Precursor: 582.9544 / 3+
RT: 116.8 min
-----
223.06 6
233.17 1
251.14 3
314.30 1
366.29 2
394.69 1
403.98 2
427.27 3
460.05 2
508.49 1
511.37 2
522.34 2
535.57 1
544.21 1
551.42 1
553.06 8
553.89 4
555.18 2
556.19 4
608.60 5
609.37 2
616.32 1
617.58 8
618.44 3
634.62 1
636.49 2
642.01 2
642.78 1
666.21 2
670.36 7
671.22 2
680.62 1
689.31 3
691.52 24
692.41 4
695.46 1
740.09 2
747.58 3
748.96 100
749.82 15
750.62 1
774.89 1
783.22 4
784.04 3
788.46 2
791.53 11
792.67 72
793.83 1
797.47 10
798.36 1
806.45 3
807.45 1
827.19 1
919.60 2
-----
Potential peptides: {"YSDFEWLK(+8.01)NELER(+10.01)": "very strong, 99%"}
Mods: a heavy SILAC label on K8 and a heavy SILAC label on R13
Calculated monoisotopic mass: 1745.8380 Da
Precursor mass error: +1.9 ppm
Bond coverage: 9 of 12
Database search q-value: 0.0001
Protein match: Sorting nexin-12 (SNX12, Q9UMY4)
Measured neutral mass: 1745.841 Da
Order taken from the database: F4-E5, L11-R13
Annotation:
223.06  a2
251.14  b2
403.98  y6²⁺
427.27  y3
553.06  y8²⁺
556.19  y4
670.36  y5
671.22  y5 M+1
691.52  y10²⁺
748.96  y11²⁺
792.67  y12²⁺
806.45  y6
807.45  y6 M+1
919.60  y7

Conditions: Species sampled: Homo sapiens. The sample: strain: RPE-1; material: cell lysate; extract: GFP nanotrap immunoprecipitation; silac channels: GFP (light), GFP-SNX3 (medium), GFP-SNX12 (heavy). Cleaved with trypsin. Fragment spectra were generated by CID and measured on LTQ Orbitrap Velos. Low-resolution MS/MS; allow 0.5 m/z on fragment masses.